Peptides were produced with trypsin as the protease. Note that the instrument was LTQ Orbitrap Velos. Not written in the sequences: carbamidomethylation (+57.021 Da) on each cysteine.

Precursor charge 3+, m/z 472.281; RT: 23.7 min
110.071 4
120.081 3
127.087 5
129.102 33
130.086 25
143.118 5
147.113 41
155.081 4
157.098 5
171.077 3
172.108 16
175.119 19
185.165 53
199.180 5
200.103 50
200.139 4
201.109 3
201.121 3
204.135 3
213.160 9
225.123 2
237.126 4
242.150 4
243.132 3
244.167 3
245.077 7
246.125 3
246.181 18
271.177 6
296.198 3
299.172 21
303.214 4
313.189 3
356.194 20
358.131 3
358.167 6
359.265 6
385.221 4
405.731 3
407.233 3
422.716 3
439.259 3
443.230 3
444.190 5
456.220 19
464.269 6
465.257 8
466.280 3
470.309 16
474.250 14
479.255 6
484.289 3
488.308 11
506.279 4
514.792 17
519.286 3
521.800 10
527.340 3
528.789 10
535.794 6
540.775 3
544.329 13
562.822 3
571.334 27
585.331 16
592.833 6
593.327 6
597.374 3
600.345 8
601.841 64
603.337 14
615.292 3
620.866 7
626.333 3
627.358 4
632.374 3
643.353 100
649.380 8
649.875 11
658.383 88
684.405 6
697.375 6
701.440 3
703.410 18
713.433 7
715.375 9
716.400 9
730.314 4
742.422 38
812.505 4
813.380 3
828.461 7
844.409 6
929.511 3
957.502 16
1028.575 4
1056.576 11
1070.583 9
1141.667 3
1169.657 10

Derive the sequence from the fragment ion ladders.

Precursor record: m/z 472.281 | charge 3+ | neutral mass 1413.821 Da.

The y ladder begins at 19.018 (water plus a proton) and is read from the C-terminus:
y1 147.113: +128.095 = K
y2 246.181: +99.068 = V
y3 359.265: +113.084 = L/I
y4 488.308: +129.043 = E
y5 603.337: +115.029 = D
What remains between the final y ion and the whole peptide (MH+)? 811.49 = an unassigned stretch

The b series is read from the N-terminus and starts from a proton (1.007):
b2 213.160: +212.153 = a gap that may be L/I + V (this step gives no order)
b4 484.289: +271.129 = a gap that may be D + R (this step gives no order)
b5 597.374: +113.085 = L/I
b6 684.405: +87.031 = S
b7 812.505: +128.100 = K
b9 1056.576: +244.071 = a gap that may be D + E, or M(+15.99) + P (this step gives no order)
b10 1169.657: +113.081 = L/I
Mass difference, last b ion to MH+ minus H2O: 227.16 = a gap that may be K + V (this step gives no order)

The steps fix [gap 212.153][gap 271.129]LSKDELVK, where a mass stands for residues that they leave open. L stands for leucine or isoleucine, which have the same mass.

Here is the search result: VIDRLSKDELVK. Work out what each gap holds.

The gap of 212.153 is VI, calculated 212.152.
The gap of 271.129 is DR, calculated 271.128.
Calculated mass 1413.819 Da; observed 1413.821 Da.

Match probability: 0.99
Annotation:
* 129.10 = y1-H2O
* 130.09 = y1-NH3
* 147.11 = y1
* 185.17 = a2
* 213.16 = b2
* 246.18 = y2
* 359.27 = y3
* 385.22 = internal-IDR
* 439.26 = y11(3+)
* 464.27 = b8(2+)
* 466.28 = y8(2+)
* 484.29 = b4
* 488.31 = y4
* 528.79 = b9(2+)
* 544.33 = y9(2+)
* 585.33 = b10(2+)
* 592.83 = y10-H2O(2+)
* 593.33 = y10-NH3(2+)
* 597.37 = b5
* 601.84 = y10(2+)
* 603.34 = y5
* 649.38 = y11-H2O(2+)
* 649.88 = y11-NH3(2+)
* 658.38 = y11(2+)
* 684.41 = b6
* 812.51 = b7
* 1028.58 = a9
* 1056.58 = b9
* 1141.67 = a10
* 1169.66 = b10